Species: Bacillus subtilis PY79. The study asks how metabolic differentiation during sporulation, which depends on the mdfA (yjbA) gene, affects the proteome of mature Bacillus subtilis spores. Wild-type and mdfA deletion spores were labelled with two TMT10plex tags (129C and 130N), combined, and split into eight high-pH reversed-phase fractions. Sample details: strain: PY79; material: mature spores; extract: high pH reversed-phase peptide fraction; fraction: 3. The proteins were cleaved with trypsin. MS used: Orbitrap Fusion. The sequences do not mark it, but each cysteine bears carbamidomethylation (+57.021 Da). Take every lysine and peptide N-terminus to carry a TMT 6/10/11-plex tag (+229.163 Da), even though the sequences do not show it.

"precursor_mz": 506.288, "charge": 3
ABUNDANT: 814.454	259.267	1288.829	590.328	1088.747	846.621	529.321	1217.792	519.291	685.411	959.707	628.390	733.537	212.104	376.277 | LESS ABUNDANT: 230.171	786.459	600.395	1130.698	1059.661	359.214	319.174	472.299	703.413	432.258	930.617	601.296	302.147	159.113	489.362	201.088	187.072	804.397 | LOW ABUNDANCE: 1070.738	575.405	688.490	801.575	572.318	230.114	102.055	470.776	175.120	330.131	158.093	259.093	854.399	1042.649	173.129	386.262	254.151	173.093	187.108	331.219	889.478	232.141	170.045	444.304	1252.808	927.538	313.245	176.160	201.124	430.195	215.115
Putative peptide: EIGVGEIASISGR
ID confidence: secure
Next best: n/a
Chemical formula: C62[13C]4H114N17[15N]O22
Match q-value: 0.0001
Protein's organism: Bacillus subtilis
Precursor neutral mass: 1515.842 Da
Peaks accounted for: imm E at 102.055 | y1-NH3 at 158.093 | y1 at 175.120 | y2-NH3 at 215.115 | intact tag at 230.171 | y2 at 232.141 | y3-NH3 at 302.147 | y3 at 319.174 | a1 at 331.219 | b1 at 359.214 | y4 at 432.258 | a2 at 444.304 | b2 at 472.299 | y5 at 519.291 | b3 at 529.321 | y6-H2O at 572.318 | y6 at 590.328 | a4 at 600.395 | b4 at 628.390 | b5 at 685.411 | y7 at 703.413 | a6 at 786.459 | b6 at 814.454 | y9 at 889.478 | b7 at 927.538